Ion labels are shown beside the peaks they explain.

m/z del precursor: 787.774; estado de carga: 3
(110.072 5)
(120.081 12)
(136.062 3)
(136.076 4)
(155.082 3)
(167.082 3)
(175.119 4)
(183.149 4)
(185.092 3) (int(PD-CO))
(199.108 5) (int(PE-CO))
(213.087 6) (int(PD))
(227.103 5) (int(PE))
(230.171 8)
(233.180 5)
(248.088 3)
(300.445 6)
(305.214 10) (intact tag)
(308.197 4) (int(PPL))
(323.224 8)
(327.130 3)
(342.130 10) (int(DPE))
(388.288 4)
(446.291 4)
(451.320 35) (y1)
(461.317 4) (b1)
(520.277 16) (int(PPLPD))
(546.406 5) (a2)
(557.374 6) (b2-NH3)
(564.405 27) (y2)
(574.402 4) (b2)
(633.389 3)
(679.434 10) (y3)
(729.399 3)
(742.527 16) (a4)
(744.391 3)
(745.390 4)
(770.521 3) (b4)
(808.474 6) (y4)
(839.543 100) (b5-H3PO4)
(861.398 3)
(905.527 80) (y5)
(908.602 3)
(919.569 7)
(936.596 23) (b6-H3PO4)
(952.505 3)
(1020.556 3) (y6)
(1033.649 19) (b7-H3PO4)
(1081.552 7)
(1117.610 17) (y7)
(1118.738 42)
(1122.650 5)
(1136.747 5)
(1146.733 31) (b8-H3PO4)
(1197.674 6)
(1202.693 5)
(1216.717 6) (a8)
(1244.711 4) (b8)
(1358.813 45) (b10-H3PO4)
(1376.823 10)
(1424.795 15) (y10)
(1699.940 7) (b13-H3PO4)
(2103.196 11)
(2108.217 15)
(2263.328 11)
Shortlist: {"[+304.2071]-RIPVS[+79.9663]PPLPDPEDLK[+304.2071]": "99%"}
Modified residues: a TMTpro tag on the N-terminus, phosphorylation on S5 and a TMTpro tag on K15 | Cleavages seen: 11 of 14 | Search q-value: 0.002 | Protein match: Nascent polypeptide-associated complex subunit alpha, muscle-specific form (NACA, E9PAV3) | Species: Homo sapiens | Neutral mass: 2360.300 Da | Peptide ends: one end was not made by the enzyme

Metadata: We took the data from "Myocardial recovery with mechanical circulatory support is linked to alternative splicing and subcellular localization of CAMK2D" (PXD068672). The biological material was derived from Homo sapiens. Experimental condition: material: left ventricular myocardium. The protease used was trypsin. Acquisition instrument: Q Exactive HF-X. Peaks come from MaxQuant's processed lists, in which most multiply charged fragments are given as 1+.